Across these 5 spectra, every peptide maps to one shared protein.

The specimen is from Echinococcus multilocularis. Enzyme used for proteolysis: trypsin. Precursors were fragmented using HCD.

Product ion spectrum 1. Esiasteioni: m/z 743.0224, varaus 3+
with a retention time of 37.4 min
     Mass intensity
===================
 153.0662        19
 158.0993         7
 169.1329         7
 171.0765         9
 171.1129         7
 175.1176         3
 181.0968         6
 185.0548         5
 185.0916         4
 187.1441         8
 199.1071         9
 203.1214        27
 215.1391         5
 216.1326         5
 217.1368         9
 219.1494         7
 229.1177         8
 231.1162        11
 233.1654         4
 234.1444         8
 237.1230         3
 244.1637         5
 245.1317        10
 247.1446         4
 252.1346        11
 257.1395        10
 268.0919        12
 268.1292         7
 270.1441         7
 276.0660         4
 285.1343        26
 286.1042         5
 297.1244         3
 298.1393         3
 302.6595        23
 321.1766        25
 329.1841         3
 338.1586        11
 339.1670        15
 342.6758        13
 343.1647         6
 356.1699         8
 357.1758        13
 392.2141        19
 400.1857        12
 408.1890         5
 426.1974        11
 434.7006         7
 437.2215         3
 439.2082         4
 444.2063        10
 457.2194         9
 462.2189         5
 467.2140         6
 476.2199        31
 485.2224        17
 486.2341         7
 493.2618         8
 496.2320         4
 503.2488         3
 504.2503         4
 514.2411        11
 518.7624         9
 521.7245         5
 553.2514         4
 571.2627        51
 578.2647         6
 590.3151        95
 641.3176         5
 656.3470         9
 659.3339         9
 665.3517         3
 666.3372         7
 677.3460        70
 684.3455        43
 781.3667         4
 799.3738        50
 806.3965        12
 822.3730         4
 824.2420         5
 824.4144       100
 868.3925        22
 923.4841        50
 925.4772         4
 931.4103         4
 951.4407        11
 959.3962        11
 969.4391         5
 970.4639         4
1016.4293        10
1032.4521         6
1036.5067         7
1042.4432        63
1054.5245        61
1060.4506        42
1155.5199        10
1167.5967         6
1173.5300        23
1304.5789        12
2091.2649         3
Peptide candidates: {"HFATGGLDC[+57.0215]TIMVFSPTASSK": "99%"}
Explained peaks:
- 824.4144: y8
- 590.3151: y6
- 677.3460: y7
- 1042.4432: b10-H2O
- 1054.5245: y10
- 571.2627: b6
- 799.3738: b8
- 923.4841: y9
- 684.3455: b7
- 1060.4506: b10
- 203.1214: internal MV-CO
- 285.1343: b2
- 321.1766: y3
- 1173.5300: b11
- 392.2141: y4
- 357.1758: internal SPTA
- 342.6758: b7++
- 400.1857: b8++
- 1304.5789: b12
- 806.3965: y8-H2O
- 252.1346: internal PTA-H2O
- 338.1586: b3-H2O
- 231.1162: internal MV
- 959.3962: b9
- 514.2411: b5
- 1155.5199: b11-H2O
- 257.1395: a2
- 245.1317: internal IM
- 444.2063: internal PTASS
- 217.1368: internal IM-CO
- 659.3339: y7-H2O
- 656.3470: a7
- 457.2194: b4
- 199.1071: internal PT
- 518.7624: y10-H2O++
- 493.2618: y5
- 234.1444: y2
- 187.1441: internal TI-CO
- 229.1177: internal LD
- 356.1699: b3
- 219.1494: internal VF-CO
- 171.1129: internal GL
- 666.3372: b7-H2O
- 1036.5067: y10-H2O
- 270.1441: internal PTA
- 1032.4521: a10
- 578.2647: b11-H2O++
- 1167.5967: y11
- 181.0968: internal PT-H2O
- 521.7245: b10-H2O++
- 216.1326: y2-H2O
- 215.1391: internal TI
- 185.0916: internal SP
- 781.3667: b8-H2O
- 276.0660: internal DC[+57.0215]
- 553.2514: b6-H2O
- 496.2320: b5-H2O
- 247.1446: internal VF
- 931.4103: a9
- 439.2082: b4-H2O
- 329.1841: internal TGGL

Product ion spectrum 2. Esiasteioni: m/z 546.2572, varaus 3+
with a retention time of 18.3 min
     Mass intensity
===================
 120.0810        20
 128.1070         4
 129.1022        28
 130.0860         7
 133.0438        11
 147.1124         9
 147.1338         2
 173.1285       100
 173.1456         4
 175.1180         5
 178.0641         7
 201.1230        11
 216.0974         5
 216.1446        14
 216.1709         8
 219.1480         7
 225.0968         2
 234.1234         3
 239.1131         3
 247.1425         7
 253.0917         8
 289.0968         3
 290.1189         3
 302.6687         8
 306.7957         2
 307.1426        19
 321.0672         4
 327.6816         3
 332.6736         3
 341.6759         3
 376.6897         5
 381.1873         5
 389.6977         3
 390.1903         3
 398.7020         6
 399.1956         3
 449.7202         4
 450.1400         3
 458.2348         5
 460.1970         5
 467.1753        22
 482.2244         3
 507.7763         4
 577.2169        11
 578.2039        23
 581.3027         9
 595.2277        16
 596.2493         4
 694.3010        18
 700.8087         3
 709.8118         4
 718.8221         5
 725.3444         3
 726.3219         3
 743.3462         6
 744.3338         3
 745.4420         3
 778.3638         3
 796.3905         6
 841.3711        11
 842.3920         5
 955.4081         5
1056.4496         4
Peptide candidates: {"SLKDHTNFVQC[+57.0215]C[+57.0215]K": "99%"}
Explained peaks:
- 173.1285: a2
- 129.1022: y1-H2O
- 578.2039: y4-NH3
- 467.1753: y3
- 120.0810: imm. F
- 307.1426: y2
- 694.3010: y5
- 595.2277: y4
- 201.1230: b2
- 133.0438: imm. C(cam)
- 841.3711: y6
- 577.2169: y4-H2O
- 581.3027: b5
- 147.1124: y1
- 253.0917: internal DH
- 247.1425: internal FV
- 130.0860: y1-NH3
- 219.1480: internal FV-CO
- 398.7020: b7++
- 796.3905: b7
- 955.4081: y7
- 216.0974: internal TN
- 381.1873: internal KDH
- 718.8221: y11++
- 709.8118: y11-H2O++
- 1056.4496: y8
- 321.0672: internal C[+57.0215]C[+57.0215]
- 341.6759: b6++
- 289.0968: internal QC[+57.0215]
- 332.6736: b6-H2O++
- 390.1903: b7-NH3++
- 450.1400: y3-NH3
- 239.1131: internal HT
- 389.6977: b7-H2O++
- 290.1189: y2-NH3
- 225.0968: internal DH-CO

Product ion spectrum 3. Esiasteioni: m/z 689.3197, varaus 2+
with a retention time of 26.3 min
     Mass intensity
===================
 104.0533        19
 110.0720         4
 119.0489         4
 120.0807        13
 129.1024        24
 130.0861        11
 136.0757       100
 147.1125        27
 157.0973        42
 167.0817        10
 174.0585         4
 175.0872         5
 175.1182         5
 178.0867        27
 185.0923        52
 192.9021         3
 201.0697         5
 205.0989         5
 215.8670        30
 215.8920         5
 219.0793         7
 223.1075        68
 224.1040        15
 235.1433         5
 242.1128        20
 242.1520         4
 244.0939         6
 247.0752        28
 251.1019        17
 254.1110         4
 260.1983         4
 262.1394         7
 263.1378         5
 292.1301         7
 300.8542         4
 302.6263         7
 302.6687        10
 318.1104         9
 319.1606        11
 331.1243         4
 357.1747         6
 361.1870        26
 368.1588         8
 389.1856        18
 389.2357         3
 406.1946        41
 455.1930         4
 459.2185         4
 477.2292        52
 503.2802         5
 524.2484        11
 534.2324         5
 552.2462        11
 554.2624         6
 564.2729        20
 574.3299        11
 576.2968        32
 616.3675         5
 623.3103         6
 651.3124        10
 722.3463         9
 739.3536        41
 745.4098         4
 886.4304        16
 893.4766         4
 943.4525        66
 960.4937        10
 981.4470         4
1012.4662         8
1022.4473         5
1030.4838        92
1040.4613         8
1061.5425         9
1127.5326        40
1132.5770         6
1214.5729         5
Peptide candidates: {"YSPSGFYVASGDK": "99%"}
Explained peaks:
- 136.0757: imm. Y
- 1030.4838: y10
- 223.1075: a2
- 943.4525: y9
- 477.2292: y5
- 185.0923: internal SP
- 157.0973: internal SP-CO
- 739.3536: y7
- 406.1946: y4
- 1127.5326: y11
- 576.2968: y6
- 147.1125: y1
- 129.1024: y1-H2O
- 242.1128: internal PSG
- 564.2729: y11++
- 251.1019: b2
- 886.4304: y8
- 224.1040: internal PSG-H2O
- 120.0807: imm. F
- 319.1606: y3
- 130.0861: y1-NH3
- 552.2462: internal PSGFY
- 651.3124: internal PSGFYV
- 167.0817: internal SP-H2O
- 368.1588: internal GFY
- 1012.4662: y10-H2O
- 262.1394: y2
- 292.1301: internal SGF
- 1214.5729: y12
- 263.1378: internal YV
- 235.1433: internal YV-CO
- 205.0989: internal GF
- 459.2185: y5-H2O
- 455.1930: internal SGFY
- 331.1243: internal ASGD
Likely also present: MDATTNELENIK (2+, m/z 689.83): b2 247.0752, y2 260.1983, b3 318.1104, y4 503.2802, y5 616.3675, y6 745.4098, y8 960.4937, y9 1061.5425, y10 1132.5770

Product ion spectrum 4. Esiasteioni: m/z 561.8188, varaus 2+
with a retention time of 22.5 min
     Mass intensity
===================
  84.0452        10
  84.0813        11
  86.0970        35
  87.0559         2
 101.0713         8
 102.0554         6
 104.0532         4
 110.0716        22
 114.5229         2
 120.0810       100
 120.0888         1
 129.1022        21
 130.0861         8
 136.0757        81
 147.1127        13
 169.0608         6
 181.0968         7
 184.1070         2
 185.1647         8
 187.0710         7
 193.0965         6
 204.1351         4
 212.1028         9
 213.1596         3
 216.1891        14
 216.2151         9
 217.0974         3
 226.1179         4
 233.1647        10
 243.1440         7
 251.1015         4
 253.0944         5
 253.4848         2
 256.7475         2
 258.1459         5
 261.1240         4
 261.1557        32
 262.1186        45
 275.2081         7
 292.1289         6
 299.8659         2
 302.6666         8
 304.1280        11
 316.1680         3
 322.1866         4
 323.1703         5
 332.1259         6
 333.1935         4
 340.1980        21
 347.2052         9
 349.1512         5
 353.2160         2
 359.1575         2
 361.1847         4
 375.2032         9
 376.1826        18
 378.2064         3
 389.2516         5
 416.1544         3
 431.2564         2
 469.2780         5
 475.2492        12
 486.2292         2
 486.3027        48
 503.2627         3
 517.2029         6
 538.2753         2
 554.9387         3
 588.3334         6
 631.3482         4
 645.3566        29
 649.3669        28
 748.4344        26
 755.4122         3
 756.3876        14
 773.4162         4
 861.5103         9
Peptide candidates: {"GGFIVYPNKK": "99%"}
Explained peaks:
- 120.0810: imm. F
- 136.0757: imm. Y
- 486.3027: y4
- 262.1186: b3
- 86.0970: imm. L/I
- 649.3669: y5
- 748.4344: y6
- 129.1022: y1-H2O
- 340.1980: internal PNK
- 147.1127: y1
- 84.0813: imm. K-NH3
- 347.2052: a4
- 212.1028: internal PN
- 375.2032: b4
- 130.0861: y1-NH3
- 185.1647: internal IV-CO
- 275.2081: y2
- 243.1440: internal NK
- 469.2780: y4-NH3
- 389.2516: y3
- 261.1240: internal YP
- 503.2627: internal YPNK
- 213.1596: internal IV
- 87.0559: a2
- 184.1070: internal PN-CO
Likely also present: EGYQGLVDGGK (2+, m/z 561.78): b2 187.0710, y2 204.1351, y3 261.1557, y4 376.1826, y5 475.2492, y6 588.3334, y7 645.3566, y8 773.4162

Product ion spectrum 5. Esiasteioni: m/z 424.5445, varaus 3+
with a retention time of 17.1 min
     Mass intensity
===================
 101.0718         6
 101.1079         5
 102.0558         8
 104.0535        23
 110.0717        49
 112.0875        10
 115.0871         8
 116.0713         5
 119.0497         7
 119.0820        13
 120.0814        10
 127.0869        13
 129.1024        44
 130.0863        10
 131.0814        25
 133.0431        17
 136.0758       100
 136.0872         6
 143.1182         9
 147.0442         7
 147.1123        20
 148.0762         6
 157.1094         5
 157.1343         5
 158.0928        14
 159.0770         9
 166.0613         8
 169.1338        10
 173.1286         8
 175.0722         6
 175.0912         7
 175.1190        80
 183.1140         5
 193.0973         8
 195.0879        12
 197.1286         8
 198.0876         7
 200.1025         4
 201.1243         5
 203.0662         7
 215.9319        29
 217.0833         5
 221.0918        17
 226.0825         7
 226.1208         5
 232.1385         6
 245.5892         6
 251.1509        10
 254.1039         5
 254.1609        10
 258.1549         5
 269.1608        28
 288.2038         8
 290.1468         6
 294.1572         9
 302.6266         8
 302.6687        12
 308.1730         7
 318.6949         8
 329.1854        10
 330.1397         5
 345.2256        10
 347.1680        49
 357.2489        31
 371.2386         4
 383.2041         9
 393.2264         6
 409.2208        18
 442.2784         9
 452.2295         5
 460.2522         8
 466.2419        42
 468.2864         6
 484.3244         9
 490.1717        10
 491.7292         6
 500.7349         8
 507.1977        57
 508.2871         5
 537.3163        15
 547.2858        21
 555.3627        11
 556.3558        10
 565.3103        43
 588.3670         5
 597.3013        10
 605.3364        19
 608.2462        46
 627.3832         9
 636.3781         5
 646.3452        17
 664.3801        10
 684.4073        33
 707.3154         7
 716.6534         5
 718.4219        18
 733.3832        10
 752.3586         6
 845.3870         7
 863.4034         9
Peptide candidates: {"SAIHGVVTC[+57.0215]GDR": "99%"}
Explained peaks:
- 175.1190: y1
- 507.1977: y4
- 347.1680: y3
- 110.0717: imm. H
- 608.2462: y5
- 565.3103: b6
- 466.2419: b5
- 131.0814: a2
- 409.2208: b4
- 133.0431: imm. C(cam)
- 537.3163: a6
- 158.0928: y1-NH3
- 112.0875: imm. R-NH3
- 490.1717: y4-NH3
- 664.3801: b7
- 863.4034: y8
- 294.1572: internal HGV
- 159.0770: b2
- 500.7349: y9++
- 308.1730: internal IHG
- 707.3154: y6
- 845.3870: y8-H2O
- 245.5892: y4-NH3++
- 290.1468: y2
- 393.2264: internal HGVV
- 491.7292: y9-H2O++
- 157.1094: y1-H2O
- 330.1397: y3-NH3
- 254.1039: y4++

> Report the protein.
Actin interacting protein 1 (EmuJ_000994400, A0A068YBR6).

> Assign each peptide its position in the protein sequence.
GGFIVYPNKK (29-38), YSPSGFYVASGDK (66-78), SLKDHTNFVQCCK (183-195), SAIHGVVTCGDR (368-379), HFATGGLDCTIMVFSPTASSK (558-578).

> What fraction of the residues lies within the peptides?
Out of 617 residues, 69; that is 11%.